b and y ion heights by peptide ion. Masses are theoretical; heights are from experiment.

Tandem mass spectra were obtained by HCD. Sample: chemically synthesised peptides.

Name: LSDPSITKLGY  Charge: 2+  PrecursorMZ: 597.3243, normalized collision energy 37
	(182.081, 43.2) <y(1)>
	(201.123, 43.4) <b(2)>
	(239.103, 30.2) <y(2)>
	(316.150, 21.5) <b(3)>
	(352.187, 13.9) <y(3)>
	(413.203, 6.3) <b(4)>
	(439.753, 78.4) <y(8)^2+>
	(480.282, 67.3) <y(4)>
	(497.266, 1.6) <y(9)^2+>
	(500.235, 7.7) <b(5)>
	(581.329, 100.0) <y(5)>
	(613.319, 2.3) <b(6)>
	(694.413, 34.5) <y(6)>
	(714.367, 1.8) <b(7)>
	(781.445, 55.5) <y(7)>
	(842.462, 10.1) <b(8)>
	(878.498, 39.4) <y(8)>
	(955.546, 1.2) <b(9)>
	(993.525, 4.4) <y(9)>
	(1012.567, 1.7) <b(10)>
	(1080.557, 3.9) <y(10)>

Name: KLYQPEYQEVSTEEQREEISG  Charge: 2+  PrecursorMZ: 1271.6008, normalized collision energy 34
	(242.186, 27.2) <b(2)>
	(405.250, 54.9) <b(3)>
	(533.308, 59.6) <b(4)>
	(690.342, 23.8) <y(6)>
	(759.404, 33.3) <b(6)>
	(818.400, 64.8) <y(7)>
	(922.467, 16.1) <b(7)>
	(947.443, 52.1) <y(8)>
	(1005.450, 23.7) <y(17)^2+>
	(1076.485, 27.7) <y(9)>
	(1134.027, 23.2) <b(18)^2+>
	(1177.533, 32.7) <y(10)>
	(1179.568, 19.6) <b(9)>
	(1190.569, 16.3) <b(19)^2+>
	(1264.565, 100.0) <y(11)>
	(1278.636, 15.9) <b(10)>
	(1363.634, 42.6) <y(12)>
	(1492.676, 24.9) <y(13)>

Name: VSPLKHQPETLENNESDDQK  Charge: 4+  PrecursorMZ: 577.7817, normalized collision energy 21
	(147.113, 2.8) <y(1)>
	(187.108, 11.0) <b(2)>
	(253.116, 1.0) <y(4)^2+>
	(275.171, 7.0) <y(2)>
	(296.632, 4.5) <y(5)^2+>
	(361.154, 2.3) <y(6)^2+>
	(390.198, 5.7) <y(3)>
	(395.732, 1.4) <b(7)^2+>
	(418.175, 3.9) <y(7)^2+>
	(453.914, 5.0) <b(12)^3+>
	(475.197, 2.9) <y(8)^2+>
	(491.928, 3.4) <b(13)^3+>
	(505.225, 23.6) <y(4)>
	(508.780, 1.0) <b(9)^2+>
	(529.942, 14.0) <b(14)^3+>
	(559.304, 6.7) <b(10)^2+>
	(572.957, 16.8) <b(15)^3+>
	(592.257, 100.0) <y(5)>
	(601.967, 1.8) <b(16)^3+>
	(615.846, 17.9) <b(11)^2+>
	(678.652, 1.0) <b(18)^3+>
	(680.367, 31.5) <b(12)^2+>
	(708.006, 4.9) <y(18)^3+>
	(721.300, 17.5) <y(6)>
	(737.388, 42.9) <b(13)^2+>
	(790.457, 1.1) <b(7)>
	(794.410, 35.9) <b(14)^2+>
	(835.343, 4.1) <y(7)>
	(858.931, 3.6) <b(15)^2+>
	(949.386, 0.9) <y(8)>

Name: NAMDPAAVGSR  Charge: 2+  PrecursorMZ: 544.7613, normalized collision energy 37
	(175.119, 4.6) <y(1)>
	(186.087, 17.6) <b(2)>
	(262.151, 0.9) <y(2)>
	(317.128, 7.0) <b(3)>
	(319.172, 5.7) <y(3)>
	(329.188, 8.3) <y(7)^2+>
	(418.241, 5.1) <y(4)>
	(432.155, 1.2) <b(4)>
	(489.278, 8.0) <y(5)>
	(560.315, 7.2) <y(6)>
	(657.368, 100.0) <y(7)>
	(772.395, 14.2) <y(8)>
	(903.435, 10.0) <y(9)>
	(974.472, 0.6) <y(10)>

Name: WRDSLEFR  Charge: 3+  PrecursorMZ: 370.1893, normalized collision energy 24
	(161.597, 1.3) <y(2)^2+>
	(175.119, 13.5) <y(1)>
	(226.119, 0.3) <y(3)^2+>
	(229.611, 1.0) <b(3)^2+>
	(273.127, 5.5) <b(4)^2+>
	(282.661, 2.0) <y(4)^2+>
	(322.187, 69.5) <y(2)>
	(329.669, 1.1) <b(5)^2+>
	(343.188, 1.8) <b(2)>
	(451.230, 100.0) <y(3)>
	(458.215, 5.7) <b(3)>
	(461.741, 36.6) <y(7)^2+>
	(545.247, 52.1) <b(4)>
	(564.314, 7.1) <y(4)>
	(651.346, 2.1) <y(5)>
	(658.331, 17.0) <b(5)>
	(766.373, 1.2) <y(6)>
	(787.373, 1.3) <b(6)>

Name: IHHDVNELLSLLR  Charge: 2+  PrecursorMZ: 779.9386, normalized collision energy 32
	(175.119, 13.1) <y(1)>
	(251.150, 57.2) <b(2)>
	(288.203, 3.4) <y(2)>
	(388.209, 19.3) <b(3)>
	(401.287, 1.2) <y(3)>
	(488.319, 6.0) <y(4)>
	(503.236, 7.2) <b(4)>
	(601.403, 6.5) <y(5)>
	(602.305, 4.9) <b(5)>
	(654.867, 100.0) <y(11)^2+>
	(716.347, 1.6) <b(6)>
	(723.397, 40.6) <y(12)^2+>
	(843.530, 5.8) <y(7)>
	(845.390, 1.8) <b(7)>
	(957.573, 19.9) <y(8)>
	(1056.641, 26.7) <y(9)>
	(1071.558, 1.1) <b(9)>
	(1158.590, 1.3) <b(10)>
	(1171.668, 53.1) <y(10)>
	(1308.727, 67.7) <y(11)>

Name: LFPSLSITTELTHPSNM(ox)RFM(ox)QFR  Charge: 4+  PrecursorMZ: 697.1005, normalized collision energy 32
	(175.119, 9.3) <y(1)>
	(261.160, 63.7) <b(2)>
	(358.213, 10.7) <b(3)>
	(642.970, 17.8) <y(15)^3+>
	(673.311, 100.0) <y(10)^2+>
	(676.652, 53.4) <y(16)^3+>
	(714.347, 23.4) <y(17)^3+>
	(741.840, 36.8) <y(11)^2+>
	(743.358, 54.3) <y(18)^3+>
	(744.350, 10.9) <y(5)>
	(781.052, 48.1) <y(19)^3+>
	(792.364, 45.8) <y(12)^2+>
	(810.063, 38.5) <y(20)^3+>
	(848.906, 38.6) <y(13)^2+>
	(900.451, 14.4) <y(6)>
	(913.427, 27.4) <y(14)^2+>
	(963.951, 55.0) <y(15)^2+>
	(1014.475, 93.8) <y(16)^2+>
	(1071.017, 19.5) <y(17)^2+>
	(1114.533, 35.6) <y(18)^2+>
	(1214.591, 14.2) <y(20)^2+>

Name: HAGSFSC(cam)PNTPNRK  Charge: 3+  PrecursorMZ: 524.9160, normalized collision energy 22
	(147.113, 3.2) <y(1)>
	(209.103, 42.0) <b(2)>
	(250.616, 2.5) <b(5)^2+>
	(257.658, 7.2) <y(4)^2+>
	(294.132, 7.2) <b(6)^2+>
	(308.182, 6.0) <y(5)^2+>
	(413.730, 66.8) <y(7)^2+>
	(479.695, 4.1) <b(9)^2+>
	(493.745, 11.6) <y(8)^2+>
	(500.225, 10.6) <b(5)>
	(514.310, 50.4) <y(4)>
	(530.219, 27.5) <b(10)^2+>
	(537.261, 3.7) <y(9)^2+>
	(587.257, 17.0) <b(6)>
	(610.796, 5.3) <y(10)^2+>
	(615.357, 12.8) <y(5)>
	(654.312, 5.7) <y(11)^2+>
	(682.822, 100.0) <y(12)^2+>
	(713.818, 5.2) <b(13)^2+>
	(718.341, 52.5) <y(13)^2+>
	(729.400, 4.7) <y(6)>
	(747.288, 48.4) <b(7)>
	(826.453, 30.2) <y(7)>
	(958.384, 2.8) <b(9)>
	(1059.431, 3.0) <b(10)>

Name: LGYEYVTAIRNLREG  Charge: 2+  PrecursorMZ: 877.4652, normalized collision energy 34
	(171.113, 14.6) <b(2)>
	(334.176, 49.2) <b(3)>
	(361.183, 11.7) <y(3)>
	(463.219, 51.8) <b(4)>
	(464.770, 9.6) <y(8)^2+>
	(474.267, 14.6) <y(4)>
	(515.294, 10.8) <y(9)^2+>
	(564.828, 12.8) <y(10)^2+>
	(588.310, 28.1) <y(5)>
	(626.282, 22.4) <b(5)>
	(646.359, 100.0) <y(11)^2+>
	(710.881, 12.4) <y(12)^2+>
	(744.411, 11.6) <y(6)>
	(775.428, 42.1) <b(13)^2+>
	(792.412, 17.7) <y(13)^2+>
	(820.923, 27.5) <y(14)^2+>
	(839.949, 12.4) <b(14)^2+>
	(928.532, 11.2) <y(8)>
	(1029.580, 23.6) <y(9)>
	(1128.648, 16.2) <y(10)>
	(1166.620, 6.9) <b(10)>
	(1291.712, 9.3) <y(11)>

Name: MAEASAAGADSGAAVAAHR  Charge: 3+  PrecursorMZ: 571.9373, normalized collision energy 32
	(175.119, 25.8) <y(1)>
	(203.085, 86.3) <b(2)>
	(227.630, 3.7) <y(4)^2+>
	(277.164, 9.1) <y(5)^2+>
	(312.178, 22.7) <y(2)>
	(312.682, 6.2) <y(6)^2+>
	(332.127, 57.3) <b(3)>
	(348.201, 3.5) <y(7)^2+>
	(376.712, 5.6) <y(8)^2+>
	(383.215, 36.5) <y(3)>
	(403.165, 15.2) <b(4)>
	(420.228, 15.7) <y(9)^2+>
	(454.252, 100.0) <y(4)>
	(477.741, 15.0) <y(10)^2+>
	(490.197, 5.3) <b(5)>
	(513.260, 10.8) <y(11)^2+>
	(541.771, 56.6) <y(12)^2+>
	(553.320, 62.5) <y(5)>
	(561.234, 7.2) <b(6)>
	(577.289, 68.7) <y(13)^2+>
	(612.808, 38.3) <y(14)^2+>
	(624.358, 82.7) <y(6)>
	(632.271, 6.7) <b(7)>
	(656.324, 55.1) <y(15)^2+>
	(689.292, 7.1) <b(8)>
	(691.842, 37.2) <y(16)^2+>
	(695.395, 33.3) <y(7)>
	(752.416, 68.5) <y(8)>
	(756.363, 29.3) <y(17)^2+>
	(760.329, 2.4) <b(9)>
	(791.882, 20.4) <y(18)^2+>
	(839.448, 76.6) <y(9)>
	(875.356, 3.3) <b(10)>
	(954.475, 69.4) <y(10)>
	(1019.410, 3.2) <b(12)>
	(1025.512, 20.5) <y(11)>
	(1082.534, 64.5) <y(12)>
	(1090.447, 2.5) <b(13)>
	(1153.571, 24.3) <y(13)>
	(1161.484, 2.0) <b(14)>
	(1224.608, 6.1) <y(14)>
	(1311.640, 1.6) <y(15)>

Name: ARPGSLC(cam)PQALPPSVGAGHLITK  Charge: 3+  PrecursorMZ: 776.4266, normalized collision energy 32
	(147.113, 9.2) <y(1)>
	(248.160, 7.6) <y(2)>
	(361.245, 2.8) <y(3)>
	(371.687, 6.4) <b(7)^2+>
	(484.243, 26.3) <b(9)^2+>
	(519.761, 48.1) <b(10)^2+>
	(540.314, 12.6) <y(11)^2+>
	(576.303, 10.3) <b(11)^2+>
	(582.336, 4.1) <b(6)>
	(588.840, 100.0) <y(12)^2+>
	(742.366, 31.2) <b(7)>
	(796.468, 10.9) <y(8)>
	(895.536, 5.8) <y(9)>
	(967.478, 3.3) <b(9)>
	(982.568, 5.7) <y(10)>
	(1038.515, 26.9) <b(10)>
	(1079.621, 24.5) <y(11)>
	(1151.599, 59.3) <b(11)>
	(1176.674, 65.5) <y(12)>
	(1289.758, 2.9) <y(13)>

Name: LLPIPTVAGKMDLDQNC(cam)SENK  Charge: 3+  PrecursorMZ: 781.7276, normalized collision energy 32
	(147.113, 48.6) <y(1)>
	(227.175, 13.6) <b(2)>
	(261.156, 82.2) <y(2)>
	(324.228, 28.0) <b(3)>
	(390.198, 16.6) <y(3)>
	(477.230, 38.1) <y(4)>
	(637.261, 33.3) <y(5)>
	(741.322, 15.5) <y(12)^2+>
	(751.304, 32.8) <y(6)>
	(769.832, 26.2) <y(13)^2+>
	(805.351, 100.0) <y(14)^2+>
	(854.885, 27.5) <y(15)^2+>
	(879.362, 43.0) <y(7)>
	(994.389, 31.8) <y(8)>
	(1107.474, 40.3) <y(9)>
	(1222.500, 45.3) <y(10)>
	(1353.541, 59.3) <y(11)>
	(1481.636, 10.1) <y(12)>
	(1538.657, 38.2) <y(13)>
	(1609.694, 21.7) <y(14)>